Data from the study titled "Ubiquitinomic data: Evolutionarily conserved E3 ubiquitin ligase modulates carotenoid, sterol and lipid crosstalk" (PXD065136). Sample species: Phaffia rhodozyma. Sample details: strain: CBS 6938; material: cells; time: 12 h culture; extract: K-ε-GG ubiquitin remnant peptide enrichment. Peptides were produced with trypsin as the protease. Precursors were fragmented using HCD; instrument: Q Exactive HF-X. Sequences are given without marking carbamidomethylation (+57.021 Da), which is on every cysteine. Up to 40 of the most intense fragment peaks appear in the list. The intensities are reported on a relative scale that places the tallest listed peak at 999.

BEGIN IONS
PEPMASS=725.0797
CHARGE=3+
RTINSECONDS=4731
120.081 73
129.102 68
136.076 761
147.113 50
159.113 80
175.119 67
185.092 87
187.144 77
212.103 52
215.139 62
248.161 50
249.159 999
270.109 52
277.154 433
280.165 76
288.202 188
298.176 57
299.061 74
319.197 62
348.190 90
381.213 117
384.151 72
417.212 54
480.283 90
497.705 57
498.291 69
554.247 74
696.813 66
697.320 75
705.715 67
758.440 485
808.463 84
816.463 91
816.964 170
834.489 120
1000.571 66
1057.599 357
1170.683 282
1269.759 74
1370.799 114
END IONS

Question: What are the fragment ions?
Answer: y1-18 (129.102), immonium Y (136.076), y1 (147.113), int. PS (185.092), int. IT-28 (187.144), int. IT (215.139), y2 (248.161), a2 (249.159), b2 (277.154), int. PSI-18 (280.165), int. PSI (298.176), y3 (319.197), b3 (348.190), b4-18 (417.212), int. PSITV (498.291), y8 (758.440), y16^2 (834.489), y9 (1000.571), y10 (1057.599), y11 (1170.683), y12 (1269.759), y13 (1370.799)

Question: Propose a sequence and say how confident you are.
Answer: YLASAPSITVIGK[GG]PSAALATK, very strong

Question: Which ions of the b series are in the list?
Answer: b2 and b3.